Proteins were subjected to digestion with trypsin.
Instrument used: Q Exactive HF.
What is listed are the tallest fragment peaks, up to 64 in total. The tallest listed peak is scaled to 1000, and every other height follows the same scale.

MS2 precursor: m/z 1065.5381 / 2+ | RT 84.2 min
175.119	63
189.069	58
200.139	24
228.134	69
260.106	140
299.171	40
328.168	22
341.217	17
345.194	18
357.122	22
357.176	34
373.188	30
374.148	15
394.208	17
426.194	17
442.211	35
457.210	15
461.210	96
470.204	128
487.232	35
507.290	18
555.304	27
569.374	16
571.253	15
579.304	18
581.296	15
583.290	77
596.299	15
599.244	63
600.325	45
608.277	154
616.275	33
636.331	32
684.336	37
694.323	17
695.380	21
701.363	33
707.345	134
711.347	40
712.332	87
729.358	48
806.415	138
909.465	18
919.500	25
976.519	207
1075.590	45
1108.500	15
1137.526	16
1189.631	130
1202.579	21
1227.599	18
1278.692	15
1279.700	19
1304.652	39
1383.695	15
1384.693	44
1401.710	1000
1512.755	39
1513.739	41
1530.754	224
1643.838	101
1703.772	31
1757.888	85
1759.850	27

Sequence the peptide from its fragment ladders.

Charge 2+ and m/z 1065.5381 put the neutral mass of the precursor at 2129.062 Da.

Series: y; read from: C-terminus; start: water plus a proton (19.018):
y1 175.119: +156.101 = R
y 461.210: +286.091 = a gap (residues unknown)
y 608.277: +147.067 = F
y 707.345: +99.068 = V
y 806.415: +99.070 = V
y 919.500: +113.085 = L/I
y 976.519: +57.019 = G
y 1075.590: +99.071 = V
y 1189.631: +114.041 = N
y 1304.652: +115.021 = D
y 1401.710: +97.058 = P
y 1530.754: +129.044 = E
y 1643.838: +113.084 = L/I
y 1757.888: +114.050 = N
From the end of the y ladder to the whole peptide (MH+): 372.18 = a gap (residues unknown)

In the b series, reading runs from the N-terminus and begins at a proton (1.007):
b2 189.069: +188.062 = a gap that fits G + M, or S + T (order open)
b3 260.106: +71.037 = A
b4 373.188: +113.082 = L/I
b5 487.232: +114.044 = N
b7 729.358: +242.126 = a gap that fits E + L/I, or K + N (order open)

Result: <188.062>ALNLEPDNVGLVVF<286.091>R, incomplete where a mass is shown. L stands for leucine or isoleucine, which have the same mass.

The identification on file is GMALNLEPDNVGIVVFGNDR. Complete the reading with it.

The gap of 188.062 is GM, calculated 188.062.
The gap of 286.091 is GND, calculated 286.091.
Its calculated mass is 2129.058 Da, and the precursor gives 2129.062.

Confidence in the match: 99%
Ions assigned: 175.119 y1, 461.210 y4, 608.277 y5, 707.345 y6, 806.415 y7, 919.500 y8, 976.519 y9, 1075.590 y10, 1189.631 y11, 1304.652 y12, 1401.710 y13, 701.363 y13 2+, 1530.754 y14, 1643.838 y15, 1757.888 y16, 189.069 b2, 260.106 b3, 373.188 b4, 487.232 b5, 729.358 b7, 1383.695 y13-H2O, 1384.693 y13-NH3, 1512.755 y14-H2O, 470.204 b5-NH3, 583.290 b6-NH3, 711.347 b7-H2O, 712.332 b7-NH3, 1137.526 b11-NH3, 345.194 a4, 200.139 internal LN-CO, 228.134 internal LN, 299.171 internal ALN, 341.217 internal LNL, 357.176 internal NLE, 596.299 internal PDNVGI